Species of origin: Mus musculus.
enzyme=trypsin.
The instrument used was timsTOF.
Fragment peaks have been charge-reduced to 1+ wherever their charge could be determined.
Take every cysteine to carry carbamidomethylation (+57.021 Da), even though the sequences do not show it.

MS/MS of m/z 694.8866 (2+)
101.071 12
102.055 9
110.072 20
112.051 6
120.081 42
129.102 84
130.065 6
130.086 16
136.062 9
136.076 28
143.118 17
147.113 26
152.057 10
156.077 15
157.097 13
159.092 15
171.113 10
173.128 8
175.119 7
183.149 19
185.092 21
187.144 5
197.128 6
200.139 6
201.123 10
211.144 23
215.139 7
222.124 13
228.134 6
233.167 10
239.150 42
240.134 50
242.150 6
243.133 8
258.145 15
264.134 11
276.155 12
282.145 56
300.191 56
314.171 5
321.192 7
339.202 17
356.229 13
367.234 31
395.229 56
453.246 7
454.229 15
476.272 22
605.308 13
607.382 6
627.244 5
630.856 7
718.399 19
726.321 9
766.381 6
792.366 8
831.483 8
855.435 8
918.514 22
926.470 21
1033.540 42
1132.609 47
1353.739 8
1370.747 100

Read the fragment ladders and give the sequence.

Precursor neutral mass is 1387.759 Da (m/z 694.8866, charge state 2+).

Reading the y ions from the C-terminus, with water plus a proton (19.018) as the start:
y1 147.113: +128.095 = K
y2 276.155: +129.042 = E
y4 476.272: +200.117 = a gap that could be L/I + S, or T + V
y5 605.308: +129.036 = E
y6 718.399: +113.091 = L/I
y7 831.483: +113.084 = L/I
y8 918.514: +87.031 = S
y9 1033.540: +115.026 = D
y10 1132.609: +99.069 = V
Beyond the last y ion, up to the whole peptide (MH+): 256.16 = a gap that could be K + Q

Result: [gap 256.16]VDSLLE[gap 200.117]EK, incomplete where a mass is shown. L stands for leucine or isoleucine, which have the same mass.

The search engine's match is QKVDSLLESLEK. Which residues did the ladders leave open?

Gap 256.16 -> QK (256.154)
Gap 200.117 -> SL (200.116)
Peptide mass: 1387.756 Da (calculated).

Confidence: 0.99
Assignments: 101.07 is a1; 102.06 is immonium E; 129.10 is y1-H2O; 130.09 is y1-NH3; 147.11 is y1; 239.15 is b2-H2O; 240.13 is b2-NH3; 258.15 is y2-H2O; 276.16 is y2; 339.20 is b3-NH3; 356.23 is b3; 453.25 is b4-H2O; 454.23 is b4-NH3; 476.27 is y4; 605.31 is y5; 630.86 is y11^2; 718.40 is y6; 831.48 is y7; 918.51 is y8; 1033.54 is y9; 1132.61 is y10